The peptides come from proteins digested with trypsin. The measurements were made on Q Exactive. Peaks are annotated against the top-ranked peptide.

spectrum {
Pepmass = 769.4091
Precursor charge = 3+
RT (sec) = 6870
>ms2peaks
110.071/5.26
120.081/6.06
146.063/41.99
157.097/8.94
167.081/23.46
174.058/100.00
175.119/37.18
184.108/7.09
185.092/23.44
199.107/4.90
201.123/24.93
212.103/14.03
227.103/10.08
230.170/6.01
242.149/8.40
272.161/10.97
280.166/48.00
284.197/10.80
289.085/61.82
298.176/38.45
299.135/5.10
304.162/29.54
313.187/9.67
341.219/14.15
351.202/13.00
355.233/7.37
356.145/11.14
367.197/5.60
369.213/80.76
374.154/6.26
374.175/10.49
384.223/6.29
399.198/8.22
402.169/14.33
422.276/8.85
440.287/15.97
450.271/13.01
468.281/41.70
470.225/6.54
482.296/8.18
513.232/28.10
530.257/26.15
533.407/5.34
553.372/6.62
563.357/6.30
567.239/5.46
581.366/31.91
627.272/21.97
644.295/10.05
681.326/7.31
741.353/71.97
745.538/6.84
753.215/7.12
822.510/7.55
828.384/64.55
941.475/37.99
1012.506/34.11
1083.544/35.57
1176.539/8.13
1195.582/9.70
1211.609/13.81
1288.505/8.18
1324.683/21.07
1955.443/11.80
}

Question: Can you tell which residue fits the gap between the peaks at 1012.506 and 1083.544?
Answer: The residue matching the gap of 71.038 is alanine (A), residue mass 71.037.

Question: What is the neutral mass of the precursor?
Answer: In daltons, 2305.205, from (m/z − 1.00728) × 3.

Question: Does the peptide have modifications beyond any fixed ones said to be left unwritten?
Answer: Yes. Mods: acetylation on the N-terminus.

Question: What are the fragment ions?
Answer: 175.12 -> y1 +R, 304.16 -> y2 +E, 530.26 -> y4 +PE, 644.30 -> y5 +N, 741.35 -> y6 +P, 828.38 -> y7 +S, 941.48 -> y8 +L, 1012.51 -> y9 +A, 1083.54 -> y10 +A, 1211.61 -> y11 +Q, 1324.68 -> y12 +L, 174.06 -> b1 +[Acetyl]-M, 289.09 -> b2 +D, 402.17 -> b3 +L, 513.23 -> y4-NH3, 627.27 -> y5-NH3, 681.33 -> b6-H2O, 146.06 -> a1, 374.18 -> a3, 157.10 -> int(PS-CO), 167.08 -> int(PS-H2O), 184.11 -> int(PN-CO), 185.09 -> int(PS), 199.11 -> int(PE-CO), 201.12 -> int(SL), 212.10 -> int(PN), 227.10 -> int(PE), 242.15 -> int(LQ), 272.16 -> int(SLA), 280.17 -> int(LPS-H2O), 284.20 -> int(LAV), 298.18 -> int(LPS), 299.14 -> int(SPN), 313.19 -> int(LQA), 355.23 -> int(ILQ), 356.15 -> int(PEE), 369.21 -> int(PSLA), 384.22 -> int(LQAA), 468.28 -> int(PSLAV), 567.24 -> int(PNPEE), 581.37 -> int(PSLAVI)

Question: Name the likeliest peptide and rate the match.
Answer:
  [Acetyl]-MDLPSLAVILQAALSPNPEER - near certain, 99%